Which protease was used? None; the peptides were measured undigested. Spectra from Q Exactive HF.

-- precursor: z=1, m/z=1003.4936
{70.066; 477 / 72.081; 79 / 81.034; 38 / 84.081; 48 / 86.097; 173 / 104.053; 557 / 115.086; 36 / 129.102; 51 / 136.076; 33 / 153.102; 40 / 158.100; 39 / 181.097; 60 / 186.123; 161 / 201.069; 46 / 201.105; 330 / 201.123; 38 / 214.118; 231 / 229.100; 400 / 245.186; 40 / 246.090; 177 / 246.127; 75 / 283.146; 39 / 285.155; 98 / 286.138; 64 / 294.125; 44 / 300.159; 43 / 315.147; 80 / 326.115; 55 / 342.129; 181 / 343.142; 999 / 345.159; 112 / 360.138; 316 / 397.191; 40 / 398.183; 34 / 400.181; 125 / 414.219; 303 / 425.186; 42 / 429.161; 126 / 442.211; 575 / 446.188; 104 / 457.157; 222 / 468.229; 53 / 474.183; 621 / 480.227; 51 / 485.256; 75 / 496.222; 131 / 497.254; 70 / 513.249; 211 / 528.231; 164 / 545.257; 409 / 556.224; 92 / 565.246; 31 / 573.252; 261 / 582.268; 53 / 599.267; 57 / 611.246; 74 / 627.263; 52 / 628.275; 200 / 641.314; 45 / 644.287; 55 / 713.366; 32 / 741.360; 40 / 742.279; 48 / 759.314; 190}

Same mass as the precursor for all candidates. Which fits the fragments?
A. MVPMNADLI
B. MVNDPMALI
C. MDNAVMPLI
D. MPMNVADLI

The answer is D. Matching b and y ions: 4 for A, 3 for B, 2 for C and 7 for D.

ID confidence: firm, 99%
Peak identities:
- P immonium, 70.07
- V immonium, 72.08
- L/I immonium, 86.10
- M immonium, 104.05
- int. NV-CO, 186.12
- a2, 201.11
- int. NV, 214.12
- b2, 229.10
- y2, 245.19
- int. MN, 246.09
- int. NVA, 285.16
- int. VAD, 286.14
- int. PMN, 343.14
- int. MNV, 345.16
- b3, 360.14
- int. NVAD, 400.18
- int. PMNV, 442.21
- a4, 446.19
- b4-NH3, 457.16
- b4, 474.18
- int. PMNVA, 513.25
- a5, 545.26
- b5-NH3, 556.22
- b5, 573.25
- b6-NH3, 627.26
- int. PMNVAD, 628.28
- b6, 644.29
- b7, 759.31